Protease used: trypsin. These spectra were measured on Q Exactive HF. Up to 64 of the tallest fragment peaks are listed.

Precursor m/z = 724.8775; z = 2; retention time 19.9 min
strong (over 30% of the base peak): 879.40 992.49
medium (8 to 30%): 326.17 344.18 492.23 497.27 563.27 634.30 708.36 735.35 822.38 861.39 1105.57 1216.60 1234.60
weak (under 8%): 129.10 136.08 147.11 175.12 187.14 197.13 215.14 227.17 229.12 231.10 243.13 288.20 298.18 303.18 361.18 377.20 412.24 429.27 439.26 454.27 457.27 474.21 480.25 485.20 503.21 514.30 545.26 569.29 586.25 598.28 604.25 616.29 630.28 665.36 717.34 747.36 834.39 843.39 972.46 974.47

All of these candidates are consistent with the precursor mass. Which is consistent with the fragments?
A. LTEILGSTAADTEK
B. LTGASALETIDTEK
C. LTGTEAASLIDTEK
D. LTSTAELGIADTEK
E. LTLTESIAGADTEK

Choose A, LTEILGSTAADTEK. b and y ions that find a matching peak: 13 for A, 5 for B, 5 for C, 6 for D and 7 for E.

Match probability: 0.99
Annotated peaks:
y1 147.11
y3 377.20
y4 492.23
y5 563.27
y6 634.30
y7 735.35
y8 822.38
y9 879.40
y10 992.49
y11 1105.57
b2 215.14
b3 344.18
b4 457.27
y1-H2O 129.10
y4-H2O 474.21
y5-H2O 545.26
y7-H2O 717.34
y9-H2O 861.39
y12-H2O 1216.60
b2-H2O 197.13
b3-H2O 326.17
b4-H2O 439.26
a2 187.14
a4 429.27
int IL 227.17
int TE 231.10
int EI 243.13